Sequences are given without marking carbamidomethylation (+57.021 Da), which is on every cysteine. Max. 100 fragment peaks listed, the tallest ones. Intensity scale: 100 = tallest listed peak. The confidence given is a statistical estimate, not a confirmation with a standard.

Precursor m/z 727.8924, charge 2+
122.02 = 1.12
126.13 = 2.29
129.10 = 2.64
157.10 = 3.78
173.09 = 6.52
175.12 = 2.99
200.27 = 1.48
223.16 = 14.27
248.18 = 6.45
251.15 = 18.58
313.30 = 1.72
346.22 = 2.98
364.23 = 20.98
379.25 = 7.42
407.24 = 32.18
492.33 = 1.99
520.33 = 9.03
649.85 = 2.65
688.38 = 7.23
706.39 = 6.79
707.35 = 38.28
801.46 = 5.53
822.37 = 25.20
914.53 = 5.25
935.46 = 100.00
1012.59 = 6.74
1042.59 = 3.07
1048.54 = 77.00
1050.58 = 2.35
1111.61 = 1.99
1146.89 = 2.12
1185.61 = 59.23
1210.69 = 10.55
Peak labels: 129.10 a1, 157.10 b1, 175.12 y1, 223.16 int. LH-28, 251.15 int. LH, 364.23 int. LHI, 379.25 a3, 407.24 b3, 492.33 a4, 520.33 b4, 649.85 y12^2+, 707.35 y7, 822.37 y8, 935.46 y9, 1048.54 y10, 1185.61 y11
Potential peptides:
- (+43.01)-LLHIIDSGIGMSR 85%
- another sequence or form 15%
Modified residues: carbamylation on the N-terminus
Monoisotopic mass: 1453.7711 Da
Explained intensity: 85%
Source protein: Endoplasmin (LOC113506484, A0A7E5WWA9)
Protein positions: 148-160
Residues whose order the peaks leave open: S7-S12

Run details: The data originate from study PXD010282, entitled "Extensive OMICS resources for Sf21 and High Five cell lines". The study's record names Spodoptera frugiperda and Trichoplusia ni. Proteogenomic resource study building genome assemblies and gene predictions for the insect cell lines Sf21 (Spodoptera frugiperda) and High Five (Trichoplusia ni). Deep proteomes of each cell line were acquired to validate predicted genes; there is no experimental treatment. Cleavage enzyme: trypsin. Charge deconvolution was applied to those fragments whose charge was readable.